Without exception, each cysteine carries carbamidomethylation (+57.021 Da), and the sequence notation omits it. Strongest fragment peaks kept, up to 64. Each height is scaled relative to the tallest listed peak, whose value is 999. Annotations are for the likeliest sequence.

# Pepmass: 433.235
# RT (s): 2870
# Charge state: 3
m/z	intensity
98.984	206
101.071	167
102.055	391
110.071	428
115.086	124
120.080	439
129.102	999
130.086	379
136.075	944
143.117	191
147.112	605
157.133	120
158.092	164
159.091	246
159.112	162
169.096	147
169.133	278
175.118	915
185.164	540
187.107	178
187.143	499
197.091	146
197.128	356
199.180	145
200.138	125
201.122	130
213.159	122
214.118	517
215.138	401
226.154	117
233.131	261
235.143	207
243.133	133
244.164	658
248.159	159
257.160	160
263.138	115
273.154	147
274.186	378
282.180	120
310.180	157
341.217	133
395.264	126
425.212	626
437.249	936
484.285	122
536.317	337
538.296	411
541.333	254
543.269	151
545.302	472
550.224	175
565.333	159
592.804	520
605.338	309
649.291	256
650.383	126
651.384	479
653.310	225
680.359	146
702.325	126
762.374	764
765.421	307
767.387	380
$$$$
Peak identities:
136.08	Imm-Y
437.25	y3
175.12	y1
762.37	b6
185.16	a2
592.80	y9^2
274.19	y2
536.32	y4
550.22	internal-RDYD
158.09	y1-17
257.16	y2-17
543.27	y8^2
484.29	b4
213.16	b2
Shortlist:
- IVRDYDVYVR (0.99)
Formula: C59H92N16O17; Explained intensity: 31%; Bond coverage: 7 of 9; From protein: choline-phosphate cytidylyltransferase (PCYT1A, A0A671Z400); Position in protein: 208-217; Protein's organism: Sparus aurata; Stretches of unproven order: R3-D4, Y5-D6

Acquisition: The sample is from Sparus aurata. Sample conditions: material: skin mucus; treatment: hypoxia. The protease used was trypsin. MS/MS acquired on Q Exactive.